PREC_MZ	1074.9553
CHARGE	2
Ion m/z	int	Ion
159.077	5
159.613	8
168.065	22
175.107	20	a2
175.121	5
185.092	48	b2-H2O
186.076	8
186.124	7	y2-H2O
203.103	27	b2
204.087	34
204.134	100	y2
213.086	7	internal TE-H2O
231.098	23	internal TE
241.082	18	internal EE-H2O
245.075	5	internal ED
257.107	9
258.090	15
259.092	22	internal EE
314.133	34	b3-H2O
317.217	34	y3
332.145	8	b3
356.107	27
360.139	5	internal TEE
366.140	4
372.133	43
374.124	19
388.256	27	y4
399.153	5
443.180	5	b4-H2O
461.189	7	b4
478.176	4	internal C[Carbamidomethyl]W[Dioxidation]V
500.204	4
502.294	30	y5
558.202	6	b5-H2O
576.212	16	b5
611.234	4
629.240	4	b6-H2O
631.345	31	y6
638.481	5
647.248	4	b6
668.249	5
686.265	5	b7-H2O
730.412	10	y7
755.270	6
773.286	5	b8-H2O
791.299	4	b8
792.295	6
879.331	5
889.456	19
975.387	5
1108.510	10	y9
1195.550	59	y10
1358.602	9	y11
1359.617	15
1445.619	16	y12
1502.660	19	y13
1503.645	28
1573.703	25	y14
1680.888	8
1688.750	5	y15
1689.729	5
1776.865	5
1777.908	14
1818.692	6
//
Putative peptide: TTEEDAGSYSC[Carbamidomethyl]W[Dioxidation]VENAIGK 90%
Theoretical neutral mass: 2147.8953 Da; Intensity explained: 66%; Bond coverage: 15 of 18; Source protein: Neural cell adhesion molecule L1-like protein (CHL1, O00533); Observed mass: 2147.896 Da; Residues whose order the peaks leave open: C11-W12, G18-K19

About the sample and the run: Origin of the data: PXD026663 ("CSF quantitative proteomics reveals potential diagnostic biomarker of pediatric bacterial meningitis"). Biological source: Homo sapiens. CSF 50 ul, RapigestSF denaturation, DTT reduction, IAM alkylation, overnight trypsin digestion, desalting; nanoLC (EASY-nLC 1000) Q Exactive Plus, 120 min gradient, DDA HCD. Sample details: material: cerebrospinal fluid. The peptides result from digestion with trypsin. The peak lists were processed by MaxQuant, which moves fragments of known charge to their 1+ m/z.